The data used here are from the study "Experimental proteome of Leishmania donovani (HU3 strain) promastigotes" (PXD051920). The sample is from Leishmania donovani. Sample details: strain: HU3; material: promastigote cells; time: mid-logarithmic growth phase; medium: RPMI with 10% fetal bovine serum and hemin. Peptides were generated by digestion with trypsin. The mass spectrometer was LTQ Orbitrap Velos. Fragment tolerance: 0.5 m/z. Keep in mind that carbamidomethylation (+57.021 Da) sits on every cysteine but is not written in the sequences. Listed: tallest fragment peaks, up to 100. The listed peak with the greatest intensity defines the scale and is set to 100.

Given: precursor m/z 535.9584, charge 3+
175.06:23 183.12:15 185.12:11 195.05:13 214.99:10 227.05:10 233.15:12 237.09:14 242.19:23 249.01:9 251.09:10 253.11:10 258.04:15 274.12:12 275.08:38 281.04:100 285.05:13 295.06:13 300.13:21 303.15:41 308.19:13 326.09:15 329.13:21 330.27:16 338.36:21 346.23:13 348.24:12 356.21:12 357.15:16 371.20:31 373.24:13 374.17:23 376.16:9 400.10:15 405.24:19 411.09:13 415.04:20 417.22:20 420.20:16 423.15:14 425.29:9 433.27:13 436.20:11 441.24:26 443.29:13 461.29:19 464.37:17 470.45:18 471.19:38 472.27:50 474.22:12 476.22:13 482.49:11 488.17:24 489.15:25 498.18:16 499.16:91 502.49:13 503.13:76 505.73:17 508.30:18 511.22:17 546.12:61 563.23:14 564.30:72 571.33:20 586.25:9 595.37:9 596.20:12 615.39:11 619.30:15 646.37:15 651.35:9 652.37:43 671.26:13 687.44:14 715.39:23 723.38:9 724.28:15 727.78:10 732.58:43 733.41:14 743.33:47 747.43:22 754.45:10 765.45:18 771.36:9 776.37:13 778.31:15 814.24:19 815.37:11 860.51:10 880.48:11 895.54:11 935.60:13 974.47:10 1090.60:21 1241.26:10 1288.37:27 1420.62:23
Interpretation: AACNVPIHGDVVVVR
How sure: near certain
PTMs: only the fixed ones
Elemental formula: C69H116N22O20S
Precursor mass error: +4.8 ppm
Share of listed intensity explained: 31%
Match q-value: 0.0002
Residues whose order the peaks leave open: P6-I7, G9-D10
Identified fragments: y1 = 175.06; y2 = 274.12; a3 = 275.08; b3-H2O = 285.05; b3 = 303.15; y3-NH3 = 356.21; y3 = 373.24; b4-NH3 = 400.10; y8^2 = 441.24; y4 = 472.27; b5-H2O = 498.18; b5-NH3 = 499.16; y10^2 = 546.12; y5 = 571.33; y11^2 = 595.37; b6-NH3 = 596.20; y12^2 = 652.37; y13^2 = 732.58; y7 = 743.33; y8 = 880.48; y10 = 1090.60